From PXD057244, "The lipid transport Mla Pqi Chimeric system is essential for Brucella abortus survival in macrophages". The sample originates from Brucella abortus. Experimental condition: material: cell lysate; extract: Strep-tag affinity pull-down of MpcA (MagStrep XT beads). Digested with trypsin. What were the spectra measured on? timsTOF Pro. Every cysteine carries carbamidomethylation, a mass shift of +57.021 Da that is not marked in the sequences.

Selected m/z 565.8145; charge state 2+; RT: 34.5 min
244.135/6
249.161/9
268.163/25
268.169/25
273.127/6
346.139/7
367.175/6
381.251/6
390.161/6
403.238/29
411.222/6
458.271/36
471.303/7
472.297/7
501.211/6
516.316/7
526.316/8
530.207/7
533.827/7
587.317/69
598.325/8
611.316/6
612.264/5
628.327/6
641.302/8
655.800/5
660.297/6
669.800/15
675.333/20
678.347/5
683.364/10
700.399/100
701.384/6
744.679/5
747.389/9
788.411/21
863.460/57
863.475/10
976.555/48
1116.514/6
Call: GPLYLEVSPR
Probability: 99%
Lower-ranked matches: -
Modifications: none; Calculated mass: 1129.6132 Da; Precursor error: +1.1 ppm; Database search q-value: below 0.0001; Protein: Uncharacterized protein (BruAb1_0332, Q57F52); Organism: Brucella abortus; Order not shown by the fragments: G1-P2, V7-R10
Marked peaks:
y6	700.399
y5	587.317
y7	863.460
y8	976.555
y4	458.271
b3	268.163
y6-NH3	683.364